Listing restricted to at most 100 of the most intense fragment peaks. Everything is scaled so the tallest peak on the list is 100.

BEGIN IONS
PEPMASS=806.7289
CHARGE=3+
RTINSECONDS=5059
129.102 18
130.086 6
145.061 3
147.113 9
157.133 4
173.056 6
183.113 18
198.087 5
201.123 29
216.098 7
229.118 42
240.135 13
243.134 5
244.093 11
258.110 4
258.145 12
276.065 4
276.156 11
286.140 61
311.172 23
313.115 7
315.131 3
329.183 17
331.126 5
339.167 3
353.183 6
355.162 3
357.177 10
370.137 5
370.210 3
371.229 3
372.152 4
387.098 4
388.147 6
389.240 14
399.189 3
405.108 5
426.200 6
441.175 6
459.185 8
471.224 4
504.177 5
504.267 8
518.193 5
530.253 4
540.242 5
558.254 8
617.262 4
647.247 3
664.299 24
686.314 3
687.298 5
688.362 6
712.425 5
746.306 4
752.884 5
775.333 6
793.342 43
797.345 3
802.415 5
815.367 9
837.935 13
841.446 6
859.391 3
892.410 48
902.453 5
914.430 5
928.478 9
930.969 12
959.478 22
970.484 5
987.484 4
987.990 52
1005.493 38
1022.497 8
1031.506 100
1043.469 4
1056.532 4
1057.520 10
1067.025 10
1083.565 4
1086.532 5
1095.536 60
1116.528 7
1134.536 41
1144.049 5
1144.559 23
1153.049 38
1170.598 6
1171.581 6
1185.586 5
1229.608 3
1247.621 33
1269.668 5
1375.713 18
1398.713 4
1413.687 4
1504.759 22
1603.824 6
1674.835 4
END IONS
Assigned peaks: [(129.102, "y1-H2O"), (130.086, "y1-NH3"), (145.061, "int(SG)"), (147.113, "y1"), (173.056, "int(DG)"), (198.087, "int(GAS-H2O)"), (201.123, "a2"), (216.098, "int(GAS)"), (229.118, "b2"), (243.134, "int(LE)"), (244.093, "int(DGA)"), (258.110, "int(GEA)"), (258.145, "a3"), (276.065, "int(C(+57.02)D)"), (276.156, "y2"), (286.140, "b3"), (315.131, "int(GGEA)"), (329.183, "a4"), (331.126, "int(DGAS)"), (339.167, "b4-H2O"), (357.177, "b4"), (371.229, "y3-H2O"), (387.098, "int(EC(+57.02)D-H2O)"), (389.240, "y3"), (405.108, "int(EC(+57.02)D)"), (426.200, "b5-H2O"), (504.177, "int(VEC(+57.02)D)"), (504.267, "y4"), (518.193, "int(EC(+57.02)DL)"), (540.242, "b7-H2O"), (558.254, "b7"), (664.299, "y5"), (688.362, "y11++"), (752.884, "y12++"), (775.333, "y6-H2O"), (793.342, "y6"), (797.345, "b10-H2O"), (802.415, "y13++"), (837.935, "y14++"), (892.410, "y7"), (902.453, "y15++"), (914.430, "b11"), (930.969, "y16++"), (959.478, "y17++"), (987.484, "y8-H2O"), (987.990, "y18++"), (1005.493, "y8"), (1022.497, "y19-H2O++"), (1031.506, "y19++"), (1043.469, "b12"), (1067.025, "y20++"), (1086.532, "y21-H2O++"), (1095.536, "y21++"), (1116.528, "y9-H2O"), (1134.536, "y9"), (1144.049, "y22-H2O++"), (1153.049, "y22++"), (1229.608, "y10-H2O"), (1247.621, "y10"), (1375.713, "y11"), (1413.687, "b15"), (1504.759, "y12"), (1603.824, "y13")]
Leading candidate: LDGASGGGEAVEKLEIVEC(+57.02)DLEK
Estimated probability: 0.99
Lower-ranked matches: none
Mods: carbamidomethylation on C19 | Elemental formula: C101H168N26O40S | Theoretical neutral mass: 2417.1632 Da | Error: +0.7 ppm | Explained intensity: 80% | Bonds covered: 22 of 22 | Precursor neutral mass: 2417.165 Da

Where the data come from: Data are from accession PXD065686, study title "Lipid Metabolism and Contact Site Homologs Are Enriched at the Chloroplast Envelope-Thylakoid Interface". The sample under study is from Lathyrus oleraceus. The sample: material: chloroplast membrane fraction; extract: sucrose gradient membrane fraction, in-gel tryptic digest. The digest was prepared with trypsin. Acquired on Orbitrap Eclipse.